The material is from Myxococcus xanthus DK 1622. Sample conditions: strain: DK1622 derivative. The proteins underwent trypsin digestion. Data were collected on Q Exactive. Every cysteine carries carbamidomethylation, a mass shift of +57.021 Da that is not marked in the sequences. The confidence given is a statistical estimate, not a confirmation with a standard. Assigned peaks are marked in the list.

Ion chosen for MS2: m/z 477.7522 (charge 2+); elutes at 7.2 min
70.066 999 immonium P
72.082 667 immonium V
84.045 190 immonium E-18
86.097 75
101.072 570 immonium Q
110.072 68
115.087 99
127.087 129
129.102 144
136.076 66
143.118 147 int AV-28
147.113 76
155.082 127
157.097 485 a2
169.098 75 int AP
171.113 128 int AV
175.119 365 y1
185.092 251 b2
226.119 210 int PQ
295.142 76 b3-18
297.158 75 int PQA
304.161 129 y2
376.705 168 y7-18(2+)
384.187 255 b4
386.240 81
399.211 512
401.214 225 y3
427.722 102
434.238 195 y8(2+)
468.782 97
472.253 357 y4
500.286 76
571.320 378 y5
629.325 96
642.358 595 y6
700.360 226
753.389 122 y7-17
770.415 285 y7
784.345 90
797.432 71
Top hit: SPQAVAPER [0.99]
Theoretical neutral mass: 953.4930 Da
Precursor error: -3.3 ppm
Share of listed intensity explained: 76%
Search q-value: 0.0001
From protein: WD40-like repeat/amidohydrolase domain protein (MXAN_0075, Q1DG65)
Location: 318-326
Species: Myxococcus xanthus
Precursor neutral mass: 953.490 Da
Stretches of unproven order: none